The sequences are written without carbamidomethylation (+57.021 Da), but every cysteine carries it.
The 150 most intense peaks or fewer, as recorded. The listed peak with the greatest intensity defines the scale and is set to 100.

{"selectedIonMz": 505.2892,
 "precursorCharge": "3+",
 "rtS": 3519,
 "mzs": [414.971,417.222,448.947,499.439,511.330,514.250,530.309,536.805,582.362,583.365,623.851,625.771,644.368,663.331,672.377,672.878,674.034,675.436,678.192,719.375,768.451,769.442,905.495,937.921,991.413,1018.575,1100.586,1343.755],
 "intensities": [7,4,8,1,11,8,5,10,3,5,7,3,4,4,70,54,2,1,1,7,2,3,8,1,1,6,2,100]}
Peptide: AVPEVIHWAPGLPK (99%)
Modified residues: none; Formula: C73H112N18O17; Calculated mass: 1512.8453 Da; Intensity explained: 78%; Source protein: Acetyl-coenzyme A synthetase (CHLRE_07g353450v5, A8JFR9); Cleavage: one end was not made by the enzyme; Order taken from the database: A1-V2, E4-V5, G11-K14
Fragment matches: [(511.33, "y5"), (582.36, "y6"), (623.85, "y11^2"), (672.38, "y12^2"), (672.88, "y12^2 isotope"), (768.45, "y7"), (905.50, "y8"), (1018.58, "y9"), (1100.59, "b10"), (1343.76, "y12")]

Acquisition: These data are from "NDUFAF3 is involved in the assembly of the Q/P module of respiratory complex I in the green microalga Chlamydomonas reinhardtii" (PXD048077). The sample was prepared from Chlamydomonas reinhardtii. Sample details: material: purified mitochondria; extract: immunoprecipitation eluate. Proteins were digested with trypsin. The mass spectrometer used for acquisition was Q Exactive.